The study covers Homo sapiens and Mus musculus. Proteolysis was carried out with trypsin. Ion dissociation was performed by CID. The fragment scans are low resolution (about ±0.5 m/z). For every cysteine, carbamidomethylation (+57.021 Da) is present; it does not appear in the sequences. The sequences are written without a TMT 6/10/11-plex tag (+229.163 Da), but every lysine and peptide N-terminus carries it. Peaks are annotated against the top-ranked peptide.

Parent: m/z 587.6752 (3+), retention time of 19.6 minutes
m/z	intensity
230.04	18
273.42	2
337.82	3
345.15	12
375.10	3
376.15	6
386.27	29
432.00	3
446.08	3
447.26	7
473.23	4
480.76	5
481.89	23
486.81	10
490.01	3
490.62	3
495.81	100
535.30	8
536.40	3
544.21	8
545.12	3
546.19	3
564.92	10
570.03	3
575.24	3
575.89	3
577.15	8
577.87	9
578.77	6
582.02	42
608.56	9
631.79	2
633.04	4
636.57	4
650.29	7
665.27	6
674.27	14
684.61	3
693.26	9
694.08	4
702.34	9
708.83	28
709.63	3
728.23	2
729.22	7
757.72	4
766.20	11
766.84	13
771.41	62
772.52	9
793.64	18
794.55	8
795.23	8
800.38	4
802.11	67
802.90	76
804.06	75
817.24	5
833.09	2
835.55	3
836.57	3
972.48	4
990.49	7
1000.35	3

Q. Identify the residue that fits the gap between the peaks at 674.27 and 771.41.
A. The match is proline (P): gap 97.14, residue mass 97.05.

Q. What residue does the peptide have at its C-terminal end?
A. Lysine, symbol K.

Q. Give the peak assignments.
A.
- y1, 376.15
- y4, 674.27
- y5, 771.41
- y5++, 386.27
- y6++, 564.92
- y7++, 608.56
- y9++, 708.83
- b1, 345.15
- b3, 546.19
- b5, 990.49
- b5++, 495.81
- b9++, 693.26
- b5-H2O++, 486.81
- b6-H2O++, 535.30
- precursor-H2O+++, 582.02
- y5 13C, 772.52

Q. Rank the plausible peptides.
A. DSNSKPPSNK (confidence 99%)

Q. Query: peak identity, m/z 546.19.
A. m/z: 546.19 | Ion: b3 | Description: the first 3 residues (DSN), charge 1+

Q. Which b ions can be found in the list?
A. b1, b3, b5 and b9.

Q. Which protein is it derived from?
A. Neurabin-1 (Ppp1r9a, H3BJD6, Mus musculus), residues 254 to 263.

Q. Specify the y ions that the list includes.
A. y1, y4, y5, y6, y7 and y9.